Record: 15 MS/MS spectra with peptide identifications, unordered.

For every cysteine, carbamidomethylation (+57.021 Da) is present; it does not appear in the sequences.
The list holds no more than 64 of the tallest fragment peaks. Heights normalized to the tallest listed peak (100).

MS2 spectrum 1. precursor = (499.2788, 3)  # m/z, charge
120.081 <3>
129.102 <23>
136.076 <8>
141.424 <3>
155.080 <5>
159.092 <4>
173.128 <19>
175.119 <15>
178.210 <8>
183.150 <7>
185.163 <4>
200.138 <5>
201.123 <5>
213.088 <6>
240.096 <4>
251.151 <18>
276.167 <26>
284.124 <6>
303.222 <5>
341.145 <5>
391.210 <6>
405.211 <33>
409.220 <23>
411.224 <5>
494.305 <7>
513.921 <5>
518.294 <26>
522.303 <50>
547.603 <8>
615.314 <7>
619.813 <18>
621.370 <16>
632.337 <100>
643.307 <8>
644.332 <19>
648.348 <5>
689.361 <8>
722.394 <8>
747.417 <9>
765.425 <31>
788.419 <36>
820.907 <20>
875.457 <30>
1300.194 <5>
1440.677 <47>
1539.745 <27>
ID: IHSAIVSGVNLETR (99%)
Precursor error: -0.6 ppm | Share of listed intensity explained: 59% | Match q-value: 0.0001 | Measured neutral mass: 1494.815 Da
Ions assigned: 175.119 -> y1, 276.167 -> y2, 405.211 -> y3, 518.294 -> y4, 632.337 -> y5, 788.419 -> y7, 875.457 -> y8, 251.151 -> b2, 409.220 -> b4, 522.303 -> b5, 621.370 -> b6, 765.425 -> b8, 615.314 -> y5-NH3, 391.210 -> b4-H2O, 747.417 -> b8-H2O, 494.305 -> a5

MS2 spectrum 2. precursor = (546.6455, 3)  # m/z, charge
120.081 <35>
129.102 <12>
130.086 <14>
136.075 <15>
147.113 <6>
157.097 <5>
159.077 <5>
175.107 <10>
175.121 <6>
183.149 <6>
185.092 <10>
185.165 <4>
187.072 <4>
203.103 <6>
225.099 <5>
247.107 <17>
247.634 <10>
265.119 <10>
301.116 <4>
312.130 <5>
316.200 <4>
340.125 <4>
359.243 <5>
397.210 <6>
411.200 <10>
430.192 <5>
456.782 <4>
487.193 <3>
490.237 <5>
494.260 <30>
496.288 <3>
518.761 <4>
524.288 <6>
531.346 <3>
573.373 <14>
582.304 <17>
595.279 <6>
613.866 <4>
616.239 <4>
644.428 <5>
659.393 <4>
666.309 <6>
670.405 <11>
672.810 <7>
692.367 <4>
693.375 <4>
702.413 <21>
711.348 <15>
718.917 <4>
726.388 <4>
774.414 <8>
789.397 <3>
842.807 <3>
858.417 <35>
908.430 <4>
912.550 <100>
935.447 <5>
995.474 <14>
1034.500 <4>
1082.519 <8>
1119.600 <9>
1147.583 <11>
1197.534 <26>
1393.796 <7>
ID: TTVSSHIPIETLLAR (90%)
Precursor error: -0.1 ppm | Share of listed intensity explained: 31% | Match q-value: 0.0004 | Organism: Trichoplusia ni | Measured neutral mass: 1636.915 Da
Ions assigned: 175.121 -> y1, 359.243 -> y3, 573.373 -> y5, 702.413 -> y6, 912.550 -> y8, 456.782 -> y8²⁺, 203.103 -> b2, 726.388 -> b7, 185.092 -> b2-H2O, 595.279 -> b6-H2O, 175.107 -> a2, 312.130 -> int SSH, 411.200 -> int VSSH

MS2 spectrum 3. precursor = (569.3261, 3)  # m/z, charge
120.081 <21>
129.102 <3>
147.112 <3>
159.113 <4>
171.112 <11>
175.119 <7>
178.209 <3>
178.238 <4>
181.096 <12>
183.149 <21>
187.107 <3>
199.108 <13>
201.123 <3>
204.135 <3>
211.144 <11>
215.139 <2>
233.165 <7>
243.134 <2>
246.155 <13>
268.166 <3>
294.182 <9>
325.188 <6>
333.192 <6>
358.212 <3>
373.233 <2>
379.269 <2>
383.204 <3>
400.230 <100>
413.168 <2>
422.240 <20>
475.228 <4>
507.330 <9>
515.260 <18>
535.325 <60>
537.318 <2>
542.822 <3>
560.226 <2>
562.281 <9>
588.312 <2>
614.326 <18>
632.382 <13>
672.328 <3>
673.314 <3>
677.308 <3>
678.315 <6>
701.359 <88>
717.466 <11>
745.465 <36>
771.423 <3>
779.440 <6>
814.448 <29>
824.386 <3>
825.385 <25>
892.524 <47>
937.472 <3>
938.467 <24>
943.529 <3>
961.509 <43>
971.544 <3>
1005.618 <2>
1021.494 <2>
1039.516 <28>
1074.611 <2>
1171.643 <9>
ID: LPPVQPIFISVDPQR (85%); alternatively LPPVQPLFISVDPQR (10%)
I/L variants: identical fragment masses.
Precursor error: +0.1 ppm | Share of listed intensity explained: 72% | Measured neutral mass: 1704.956 Da
Ions assigned (best match): 175.119 -> y1, 400.230 -> y3, 515.260 -> y4, 614.326 -> y5, 701.359 -> y6, 814.448 -> y7, 961.509 -> y8, 1074.611 -> y9, 1171.643 -> y10, 211.144 -> b2, 535.325 -> b5, 632.382 -> b6, 745.465 -> b7, 892.524 -> b8, 1005.618 -> b9, 383.204 -> y3-NH3, 183.149 -> a2, 507.330 -> a5, 717.466 -> a7, 159.113 -> int SV-CO, 187.107 -> int SV, 201.123 -> int IS, 294.182 -> int PPV, 325.188 -> int PVQ, 358.212 -> int PIF, 422.240 -> int PPVQ, 120.081 -> Imm-F

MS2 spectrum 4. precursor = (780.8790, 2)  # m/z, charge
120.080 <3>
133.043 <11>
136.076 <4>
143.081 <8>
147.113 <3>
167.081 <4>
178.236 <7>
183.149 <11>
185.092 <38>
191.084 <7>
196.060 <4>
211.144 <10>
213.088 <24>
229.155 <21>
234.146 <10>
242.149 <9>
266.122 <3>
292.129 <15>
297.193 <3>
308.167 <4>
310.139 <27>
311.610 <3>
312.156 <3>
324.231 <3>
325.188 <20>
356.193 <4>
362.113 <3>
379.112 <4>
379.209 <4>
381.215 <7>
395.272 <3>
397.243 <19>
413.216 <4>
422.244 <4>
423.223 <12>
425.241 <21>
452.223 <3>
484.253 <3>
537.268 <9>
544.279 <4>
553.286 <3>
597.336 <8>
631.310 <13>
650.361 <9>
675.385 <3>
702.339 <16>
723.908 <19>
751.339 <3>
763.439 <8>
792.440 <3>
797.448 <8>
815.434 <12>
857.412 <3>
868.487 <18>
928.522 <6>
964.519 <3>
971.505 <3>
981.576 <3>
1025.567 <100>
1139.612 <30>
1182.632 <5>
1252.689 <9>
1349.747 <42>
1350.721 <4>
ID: SMCSNIASILAGHIS (90%)
Precursor error: -0.1 ppm | Share of listed intensity explained: 11% | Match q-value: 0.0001 | Organism: Trichoplusia ni | Measured neutral mass: 1559.743 Da
Ions assigned: 356.193 -> y3, 413.216 -> y4, 484.253 -> y5, 597.336 -> y6, 797.448 -> y8, 868.487 -> y9, 981.576 -> y10, 1182.632 -> y12, 379.112 -> b3, 191.084 -> a2, 133.043 -> Imm-C(cam)

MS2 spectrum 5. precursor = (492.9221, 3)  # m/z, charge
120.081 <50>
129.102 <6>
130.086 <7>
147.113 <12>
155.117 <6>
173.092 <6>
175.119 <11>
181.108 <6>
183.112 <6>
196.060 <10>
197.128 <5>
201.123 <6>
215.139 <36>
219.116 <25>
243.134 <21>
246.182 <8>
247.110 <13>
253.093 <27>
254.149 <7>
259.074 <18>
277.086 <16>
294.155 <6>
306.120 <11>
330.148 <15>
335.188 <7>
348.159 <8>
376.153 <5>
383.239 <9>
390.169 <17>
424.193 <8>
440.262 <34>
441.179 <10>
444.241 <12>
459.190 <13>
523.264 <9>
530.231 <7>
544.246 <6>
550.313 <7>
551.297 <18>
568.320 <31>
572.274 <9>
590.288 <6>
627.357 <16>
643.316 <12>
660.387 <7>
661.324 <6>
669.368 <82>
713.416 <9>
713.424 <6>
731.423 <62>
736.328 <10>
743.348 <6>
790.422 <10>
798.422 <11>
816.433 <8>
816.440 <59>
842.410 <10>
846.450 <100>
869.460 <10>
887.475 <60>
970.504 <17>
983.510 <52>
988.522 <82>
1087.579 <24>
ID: IEM[+15.9949]VTAFTQGHVK (99%)
Precursor error: +0.1 ppm | Share of listed intensity explained: 58% | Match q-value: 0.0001 | Measured neutral mass: 1475.744 Da
Ions assigned: 147.113 -> y1, 246.182 -> y2, 383.239 -> y3, 440.262 -> y4, 568.320 -> y5, 669.368 -> y6, 335.188 -> y6²⁺, 816.433 -> y7, 887.475 -> y8, 444.241 -> y8²⁺, 988.522 -> y9, 243.134 -> b2, 390.169 -> b3, 590.288 -> b5, 661.324 -> b6, 129.102 -> y1-H2O, 130.086 -> y1-NH3, 551.297 -> y5-NH3, 798.422 -> y7-H2O, 869.460 -> y8-H2O, 970.504 -> y9-H2O, 572.274 -> b5-H2O, 643.316 -> b6-H2O, 215.139 -> a2, 173.092 -> int TA, 183.112 -> int VT-H2O, 201.123 -> int VT, 219.116 -> int M[+15.9949]V-CO, 247.110 -> int M[+15.9949]V, 259.074 -> int EM[+15.9949]-H2O, 277.086 -> int EM[+15.9949], 294.155 -> int GHV, 330.148 -> int M[+15.9949]VT-H2O, 348.159 -> int M[+15.9949]VT, 376.153 -> int EM[+15.9949]V, 424.193 -> int TQGH, 120.081 -> Imm-F

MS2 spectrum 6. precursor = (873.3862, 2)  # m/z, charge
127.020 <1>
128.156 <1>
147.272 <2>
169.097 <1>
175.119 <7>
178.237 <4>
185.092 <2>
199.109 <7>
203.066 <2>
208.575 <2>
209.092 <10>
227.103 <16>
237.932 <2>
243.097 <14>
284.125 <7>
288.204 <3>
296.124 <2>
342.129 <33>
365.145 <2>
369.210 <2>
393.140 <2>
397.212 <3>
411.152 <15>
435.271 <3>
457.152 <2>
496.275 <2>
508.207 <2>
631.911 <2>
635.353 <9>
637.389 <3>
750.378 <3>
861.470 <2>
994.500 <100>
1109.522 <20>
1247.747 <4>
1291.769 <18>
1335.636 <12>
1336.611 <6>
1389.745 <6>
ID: [-17.0265]-QPSDPEDPFDAEFLR (99%)
Precursor error: -0.1 ppm | Share of listed intensity explained: 74% | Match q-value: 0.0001 | Measured neutral mass: 1744.758 Da
Ions assigned: 175.119 -> y1, 288.204 -> y2, 435.271 -> y3, 635.353 -> y5, 750.378 -> y6, 994.500 -> y8, 1109.522 -> y9, 1335.636 -> y11, 209.092 -> b2, 296.124 -> b3, 411.152 -> b4, 508.207 -> b5, 393.140 -> b4-H2O, 185.092 -> int PS, 199.109 -> int PE-CO, 203.066 -> int SD, 227.103 -> int PE, 342.129 -> int DPE

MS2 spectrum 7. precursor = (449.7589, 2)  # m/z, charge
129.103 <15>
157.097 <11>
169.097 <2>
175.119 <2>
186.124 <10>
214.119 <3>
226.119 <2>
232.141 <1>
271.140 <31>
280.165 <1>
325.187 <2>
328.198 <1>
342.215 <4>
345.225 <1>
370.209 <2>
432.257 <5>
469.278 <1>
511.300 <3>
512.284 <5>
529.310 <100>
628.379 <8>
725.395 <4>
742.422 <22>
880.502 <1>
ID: GVNVPSLGR (99%)
Precursor error: +0.0 ppm | Share of listed intensity explained: 96% | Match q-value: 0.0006 | Organism: Trichoplusia ni | Measured neutral mass: 897.503 Da
Ions assigned: 175.119 -> y1, 232.141 -> y2, 345.225 -> y3, 432.257 -> y4, 529.310 -> y5, 628.379 -> y6, 742.422 -> y7, 157.097 -> b2, 271.140 -> b3, 370.209 -> b4, 328.198 -> y3-NH3, 511.300 -> y5-H2O, 512.284 -> y5-NH3, 725.395 -> y7-NH3, 129.103 -> a2, 342.215 -> a4, 186.124 -> int VN-CO, 214.119 -> int VN

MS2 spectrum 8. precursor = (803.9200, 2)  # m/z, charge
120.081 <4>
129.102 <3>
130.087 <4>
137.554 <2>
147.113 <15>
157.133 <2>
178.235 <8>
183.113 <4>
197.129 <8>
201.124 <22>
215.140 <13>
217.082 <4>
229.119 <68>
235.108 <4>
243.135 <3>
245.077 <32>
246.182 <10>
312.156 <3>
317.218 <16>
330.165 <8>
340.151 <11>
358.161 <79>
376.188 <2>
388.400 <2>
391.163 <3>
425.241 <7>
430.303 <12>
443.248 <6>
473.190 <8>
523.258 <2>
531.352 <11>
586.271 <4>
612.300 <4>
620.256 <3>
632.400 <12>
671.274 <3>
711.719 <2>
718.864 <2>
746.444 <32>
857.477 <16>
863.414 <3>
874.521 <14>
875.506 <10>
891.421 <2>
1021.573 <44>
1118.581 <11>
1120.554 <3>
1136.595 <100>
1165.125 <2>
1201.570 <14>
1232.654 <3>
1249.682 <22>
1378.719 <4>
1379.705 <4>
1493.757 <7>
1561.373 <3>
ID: IDEIDFQNTTLAVK (99%)
Precursor error: +0.3 ppm | Share of listed intensity explained: 85% | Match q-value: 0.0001 | Organism: Trichoplusia ni | Measured neutral mass: 1605.825 Da
Ions assigned: 147.113 -> y1, 246.182 -> y2, 317.218 -> y3, 430.303 -> y4, 531.352 -> y5, 632.400 -> y6, 746.444 -> y7, 1021.573 -> y9, 1136.595 -> y10, 1249.682 -> y11, 1378.719 -> y12, 1493.757 -> y13, 229.119 -> b2, 358.161 -> b3, 586.271 -> b5, 129.102 -> y1-H2O, 130.087 -> y1-NH3, 857.477 -> y8-NH3, 1118.581 -> y10-H2O, 1232.654 -> y11-NH3, 340.151 -> b3-H2O, 201.124 -> a2, 330.165 -> a3, 197.129 -> int TL-H2O, 215.140 -> int TL, 217.082 -> int DE-CO, 243.135 -> int EI, 245.077 -> int DE, 376.188 -> int IDF, 391.163 -> int DFQ, 473.190 -> int DEID, 120.081 -> Imm-F

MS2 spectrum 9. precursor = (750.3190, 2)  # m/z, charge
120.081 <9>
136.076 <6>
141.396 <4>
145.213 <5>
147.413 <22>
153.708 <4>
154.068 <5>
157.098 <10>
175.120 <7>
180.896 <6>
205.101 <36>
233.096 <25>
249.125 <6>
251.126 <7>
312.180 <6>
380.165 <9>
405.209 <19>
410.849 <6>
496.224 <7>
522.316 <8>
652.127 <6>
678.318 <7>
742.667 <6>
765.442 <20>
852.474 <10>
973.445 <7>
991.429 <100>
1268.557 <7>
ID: TMFEPTDTGDSGNK (90%)
Precursor error: -0.8 ppm | Share of listed intensity explained: 58% | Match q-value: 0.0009 | Organism: Trichoplusia ni | Measured neutral mass: 1498.623 Da
Ions assigned: 405.209 -> y4, 678.318 -> y7, 991.429 -> y10, 496.224 -> y10²⁺, 233.096 -> b2, 380.165 -> b3, 205.101 -> a2, 120.081 -> Imm-F

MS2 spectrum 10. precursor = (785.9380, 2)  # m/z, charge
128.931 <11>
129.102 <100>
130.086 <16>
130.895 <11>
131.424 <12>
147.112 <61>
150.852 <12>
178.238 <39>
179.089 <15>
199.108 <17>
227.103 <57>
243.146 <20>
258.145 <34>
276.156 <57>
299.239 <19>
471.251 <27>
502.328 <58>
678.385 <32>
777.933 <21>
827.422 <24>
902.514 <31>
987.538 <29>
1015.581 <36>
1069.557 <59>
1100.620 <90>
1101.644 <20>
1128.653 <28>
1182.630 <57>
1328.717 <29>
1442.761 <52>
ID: KNDILNEIELLEK (99%)
Precursor error: +0.0 ppm | Share of listed intensity explained: 66% | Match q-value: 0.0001 | Organism: Trichoplusia ni | Measured neutral mass: 1569.861 Da
Ions assigned: 147.112 -> y1, 276.156 -> y2, 502.328 -> y4, 987.538 -> y8, 1100.620 -> y9, 1328.717 -> y11, 1442.761 -> y12, 243.146 -> b2, 471.251 -> b4, 827.422 -> b7, 1069.557 -> b9, 1182.630 -> b10, 129.102 -> y1-H2O, 130.086 -> y1-NH3, 258.145 -> y2-H2O

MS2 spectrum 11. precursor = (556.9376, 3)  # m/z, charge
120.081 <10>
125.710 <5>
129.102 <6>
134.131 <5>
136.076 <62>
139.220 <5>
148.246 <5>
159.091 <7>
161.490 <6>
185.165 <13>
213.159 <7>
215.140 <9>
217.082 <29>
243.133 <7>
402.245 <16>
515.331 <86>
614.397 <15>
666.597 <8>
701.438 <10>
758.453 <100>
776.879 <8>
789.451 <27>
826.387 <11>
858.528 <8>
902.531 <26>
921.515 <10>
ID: DENFNAGYGSVLNLR (90%)
Precursor error: +0.4 ppm | Share of listed intensity explained: 69% | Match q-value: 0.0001 | Organism: Trichoplusia ni | Measured neutral mass: 1667.791 Da
Ions assigned: 402.245 -> y3, 515.331 -> y4, 614.397 -> y5, 758.453 -> y7, 921.515 -> y8, 217.082 -> a2, 185.165 -> int VL-CO, 213.159 -> int VL, 120.081 -> Imm-F, 136.076 -> Imm-Y

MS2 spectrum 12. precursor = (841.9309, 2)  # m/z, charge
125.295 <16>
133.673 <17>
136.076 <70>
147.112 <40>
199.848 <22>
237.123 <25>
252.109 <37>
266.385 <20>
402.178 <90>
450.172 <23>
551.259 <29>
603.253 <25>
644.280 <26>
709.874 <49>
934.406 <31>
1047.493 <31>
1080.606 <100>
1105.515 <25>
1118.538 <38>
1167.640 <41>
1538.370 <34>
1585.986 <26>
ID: TYHNSPAYLAYIAAK (99%)
Precursor error: +0.5 ppm | Share of listed intensity explained: 74% | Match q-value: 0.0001 | Organism: Trichoplusia ni | Measured neutral mass: 1681.847 Da
Ions assigned: 147.112 -> y1, 1080.606 -> y10, 1167.640 -> y11, 709.874 -> y13²⁺, 402.178 -> b3, 603.253 -> b5, 934.406 -> b8, 1047.493 -> b9, 1118.538 -> b10, 551.259 -> b10-NH3²⁺, 237.123 -> a2, 252.109 -> int HN, 136.076 -> Imm-Y

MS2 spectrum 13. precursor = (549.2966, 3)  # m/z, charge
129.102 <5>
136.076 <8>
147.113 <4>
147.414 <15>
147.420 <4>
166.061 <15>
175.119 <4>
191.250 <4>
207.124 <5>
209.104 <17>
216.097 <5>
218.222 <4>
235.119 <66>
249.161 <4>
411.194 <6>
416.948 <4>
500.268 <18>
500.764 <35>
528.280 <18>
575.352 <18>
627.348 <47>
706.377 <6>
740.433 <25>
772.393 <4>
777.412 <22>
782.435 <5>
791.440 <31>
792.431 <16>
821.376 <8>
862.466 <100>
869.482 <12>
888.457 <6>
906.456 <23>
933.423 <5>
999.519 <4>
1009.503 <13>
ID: LREEVLEADTQSKK (90%)
Precursor error: -0.2 ppm | Share of listed intensity explained: 28% | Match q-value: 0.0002 | Organism: Trichoplusia ni | Measured neutral mass: 1644.868 Da
Ions assigned: 147.113 -> y1, 706.377 -> y6, 777.412 -> y7, 906.456 -> y8, 528.280 -> b4, 627.348 -> b5, 740.433 -> b6, 869.482 -> b7, 129.102 -> y1-H2O

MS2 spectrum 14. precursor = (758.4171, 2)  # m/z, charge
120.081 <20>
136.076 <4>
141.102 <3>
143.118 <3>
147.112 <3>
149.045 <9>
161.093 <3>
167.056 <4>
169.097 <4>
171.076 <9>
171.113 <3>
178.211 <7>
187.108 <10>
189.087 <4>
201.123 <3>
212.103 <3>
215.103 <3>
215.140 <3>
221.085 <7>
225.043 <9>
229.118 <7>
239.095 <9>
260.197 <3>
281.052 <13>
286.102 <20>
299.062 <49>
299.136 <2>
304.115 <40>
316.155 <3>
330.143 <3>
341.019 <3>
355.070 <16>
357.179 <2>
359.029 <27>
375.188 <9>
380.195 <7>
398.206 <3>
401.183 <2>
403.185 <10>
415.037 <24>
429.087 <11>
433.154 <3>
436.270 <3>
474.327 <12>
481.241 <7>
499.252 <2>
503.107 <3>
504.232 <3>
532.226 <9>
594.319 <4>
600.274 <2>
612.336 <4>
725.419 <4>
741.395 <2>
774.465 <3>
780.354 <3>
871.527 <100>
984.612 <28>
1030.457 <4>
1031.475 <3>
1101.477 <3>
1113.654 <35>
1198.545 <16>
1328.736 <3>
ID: STDVELPNSVTLIK (99%)
Precursor error: +0.3 ppm | Share of listed intensity explained: 53% | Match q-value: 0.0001 | Organism: Trichoplusia ni | Measured neutral mass: 1514.820 Da
Ions assigned: 147.112 -> y1, 260.197 -> y2, 474.327 -> y4, 871.527 -> y8, 436.270 -> y8²⁺, 984.612 -> y9, 1113.654 -> y10, 189.087 -> b2, 304.115 -> b3, 403.185 -> b4, 532.226 -> b5, 171.076 -> b2-H2O, 286.102 -> b3-H2O, 161.093 -> a2, 375.188 -> a4, 504.232 -> a5, 169.097 -> int SV-H2O, 187.108 -> int SV, 201.123 -> int VT, 212.103 -> int PN, 215.103 -> int DV, 215.140 -> int TL, 229.118 -> int VE, 299.136 -> int PNS, 398.206 -> int PNSV, 499.252 -> int PNSVT, 612.336 -> int PNSVTL

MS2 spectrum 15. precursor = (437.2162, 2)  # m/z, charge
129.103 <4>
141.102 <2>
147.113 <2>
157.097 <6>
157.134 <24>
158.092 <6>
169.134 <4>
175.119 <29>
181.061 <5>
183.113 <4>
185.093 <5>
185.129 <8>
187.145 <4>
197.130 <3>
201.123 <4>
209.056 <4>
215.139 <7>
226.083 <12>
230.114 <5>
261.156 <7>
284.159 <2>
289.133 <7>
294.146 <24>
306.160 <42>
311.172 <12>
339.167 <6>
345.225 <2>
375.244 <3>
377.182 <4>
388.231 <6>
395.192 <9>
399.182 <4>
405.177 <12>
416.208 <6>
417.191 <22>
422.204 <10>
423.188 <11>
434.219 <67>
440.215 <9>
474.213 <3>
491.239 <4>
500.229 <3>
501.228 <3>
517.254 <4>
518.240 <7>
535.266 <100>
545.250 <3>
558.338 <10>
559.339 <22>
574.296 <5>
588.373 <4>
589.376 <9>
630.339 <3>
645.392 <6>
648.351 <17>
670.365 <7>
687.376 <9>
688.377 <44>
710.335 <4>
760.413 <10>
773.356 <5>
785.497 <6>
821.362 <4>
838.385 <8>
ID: [-17.0265]-QNLTQMR (99%)
Precursor error: +0.5 ppm | Share of listed intensity explained: 56% | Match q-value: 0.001 | Organism: Trichoplusia ni | Measured neutral mass: 872.418 Da
Ions assigned: 175.119 -> y1, 306.160 -> y2, 434.219 -> y3, 535.266 -> y4, 648.351 -> y5, 226.083 -> b2, 339.167 -> b3, 440.215 -> b4, 158.092 -> y1-NH3, 289.133 -> y2-NH3, 416.208 -> y3-H2O, 417.191 -> y3-NH3, 517.254 -> y4-H2O, 518.240 -> y4-NH3, 630.339 -> y5-H2O, 209.056 -> b2-NH3, 422.204 -> b4-H2O, 423.188 -> b4-NH3, 311.172 -> a3, 187.145 -> int LT-CO, 197.130 -> int LT-H2O, 215.139 -> int LT, 230.114 -> int TQ

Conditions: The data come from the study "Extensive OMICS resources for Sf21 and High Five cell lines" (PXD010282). Species listed for the study: Spodoptera frugiperda and Trichoplusia ni. Digestion enzyme: trypsin. These are deconvoluted peaks, so an ion of higher charge, the precursor included, can appear at its 1+ m/z.